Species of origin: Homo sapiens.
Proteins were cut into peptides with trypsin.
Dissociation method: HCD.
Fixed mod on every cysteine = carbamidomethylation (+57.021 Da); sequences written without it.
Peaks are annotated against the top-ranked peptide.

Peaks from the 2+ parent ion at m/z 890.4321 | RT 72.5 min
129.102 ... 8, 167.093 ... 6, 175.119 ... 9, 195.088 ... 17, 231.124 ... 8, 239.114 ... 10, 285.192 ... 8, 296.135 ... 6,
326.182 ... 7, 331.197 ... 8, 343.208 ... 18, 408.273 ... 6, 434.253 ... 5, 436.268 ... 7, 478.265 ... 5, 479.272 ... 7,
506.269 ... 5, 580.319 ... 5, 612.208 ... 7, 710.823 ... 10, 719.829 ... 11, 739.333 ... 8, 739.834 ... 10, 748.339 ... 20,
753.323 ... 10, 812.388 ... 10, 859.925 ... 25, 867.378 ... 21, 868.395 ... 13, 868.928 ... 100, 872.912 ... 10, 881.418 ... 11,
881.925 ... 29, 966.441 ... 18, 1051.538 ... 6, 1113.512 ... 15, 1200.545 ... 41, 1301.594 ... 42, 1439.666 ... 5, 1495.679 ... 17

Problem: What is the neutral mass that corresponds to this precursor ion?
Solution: Evaluating 2 × (m/z − 1.00728) gives 1778.850 Da.

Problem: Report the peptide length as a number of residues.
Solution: A total of 15 residues.

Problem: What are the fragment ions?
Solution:
m/z 175.12: y_1 +R
m/z 343.21: y_3 +PA
m/z 506.27: y_4 +Y
m/z 867.38: y_7 +NSC
m/z 966.44: y_8 +V
m/z 1113.51: y_9 +F
m/z 1200.55: y_10 +S
m/z 1301.59: y_11 +T
m/z 719.83: y_12^2 +H
m/z 1495.68: y_13 +G
m/z 748.34: y_13^2
m/z 812.39: y_14^2 +K
m/z 285.19: b_2 +(carb)-LK
m/z 479.27: b_4 +GH
m/z 580.32: b_5 +T
m/z 326.18: y_3-NH3
m/z 739.33: y_13-H2O^2
m/z 739.83: y_13-NH3^2
m/z 710.82: b_12-NH3^2
m/z 129.10: a_1
m/z 881.42: prec-H2O^2
m/z 881.93: prec-NH3^2
m/z 167.09: int GH-CO
m/z 195.09: int GH
m/z 239.11: int HT
m/z 296.14: int GHT

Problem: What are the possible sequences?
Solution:
1. (carb)-LKGHTSFVNSCYPAR: high

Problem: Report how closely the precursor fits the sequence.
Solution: The deviation from the calculated m/z of 890.4334 is -1.5 ppm.

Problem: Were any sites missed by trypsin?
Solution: 1 skipped, after K2.